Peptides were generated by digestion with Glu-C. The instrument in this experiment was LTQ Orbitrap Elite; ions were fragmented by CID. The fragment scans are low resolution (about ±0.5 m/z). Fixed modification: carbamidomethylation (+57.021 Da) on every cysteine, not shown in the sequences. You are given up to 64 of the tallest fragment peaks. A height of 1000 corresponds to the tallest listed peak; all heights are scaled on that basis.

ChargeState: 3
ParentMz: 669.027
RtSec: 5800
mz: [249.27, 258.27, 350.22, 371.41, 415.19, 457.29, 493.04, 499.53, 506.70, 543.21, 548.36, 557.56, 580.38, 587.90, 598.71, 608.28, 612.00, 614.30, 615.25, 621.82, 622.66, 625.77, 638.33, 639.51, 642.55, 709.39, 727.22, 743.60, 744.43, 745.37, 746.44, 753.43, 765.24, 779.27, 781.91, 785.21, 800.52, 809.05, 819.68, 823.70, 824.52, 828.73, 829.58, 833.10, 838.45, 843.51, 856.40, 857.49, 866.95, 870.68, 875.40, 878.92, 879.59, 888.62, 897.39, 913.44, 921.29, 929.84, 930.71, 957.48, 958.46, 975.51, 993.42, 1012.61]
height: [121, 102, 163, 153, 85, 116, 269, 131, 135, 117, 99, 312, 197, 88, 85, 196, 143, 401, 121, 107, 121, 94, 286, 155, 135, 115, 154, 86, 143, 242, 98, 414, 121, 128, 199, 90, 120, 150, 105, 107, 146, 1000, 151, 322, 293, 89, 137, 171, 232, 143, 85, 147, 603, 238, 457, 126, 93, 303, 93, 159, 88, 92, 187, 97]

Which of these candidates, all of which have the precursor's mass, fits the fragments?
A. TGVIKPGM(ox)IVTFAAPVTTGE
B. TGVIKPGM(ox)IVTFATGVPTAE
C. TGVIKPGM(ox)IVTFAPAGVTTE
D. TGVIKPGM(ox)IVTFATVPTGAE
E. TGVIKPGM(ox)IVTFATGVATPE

TGVIKPGM(ox)IVTFAPAGVTTE, option C.

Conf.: probable
Annotated peaks:
mz,ion
828.73,b17²⁺
557.56,b11²⁺
929.84,b19²⁺
745.37,y8
993.42,y10
350.22,y3
371.41,b4
878.92,b18²⁺
499.53,b5
779.27,b16²⁺
913.44,b9
249.27,y2
800.52,b8
457.29,b9²⁺
258.27,b3
746.44,y8+i
1012.61,b10